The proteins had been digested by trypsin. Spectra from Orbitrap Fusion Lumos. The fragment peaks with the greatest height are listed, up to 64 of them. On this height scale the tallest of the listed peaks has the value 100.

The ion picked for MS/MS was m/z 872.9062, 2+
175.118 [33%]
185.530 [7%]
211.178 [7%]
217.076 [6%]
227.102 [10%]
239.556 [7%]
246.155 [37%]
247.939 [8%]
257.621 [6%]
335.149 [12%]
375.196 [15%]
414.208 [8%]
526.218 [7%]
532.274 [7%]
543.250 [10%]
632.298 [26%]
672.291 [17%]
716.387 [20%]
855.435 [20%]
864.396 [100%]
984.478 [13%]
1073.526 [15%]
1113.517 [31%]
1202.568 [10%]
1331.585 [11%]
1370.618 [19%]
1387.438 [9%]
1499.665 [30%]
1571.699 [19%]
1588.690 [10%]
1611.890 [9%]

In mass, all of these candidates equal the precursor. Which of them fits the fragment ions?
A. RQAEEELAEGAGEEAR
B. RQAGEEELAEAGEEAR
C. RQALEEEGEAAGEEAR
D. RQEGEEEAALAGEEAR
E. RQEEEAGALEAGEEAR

Candidate E.

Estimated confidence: high, 99%
Ion assignments:
- 175.12: y1
- 246.16: y2
- 375.20: y3
- 414.21: b3
- 526.22: b4-NH3
- 543.25: b4
- 632.30: y6
- 672.29: b5
- 864.40: precursor-NH3++
- 984.48: b9
- 1073.53: y11
- 1113.52: b10
- 1202.57: y12
- 1331.59: y13
- 1370.62: b13
- 1499.67: b14
- 1571.70: y15-NH3
- 1588.69: y15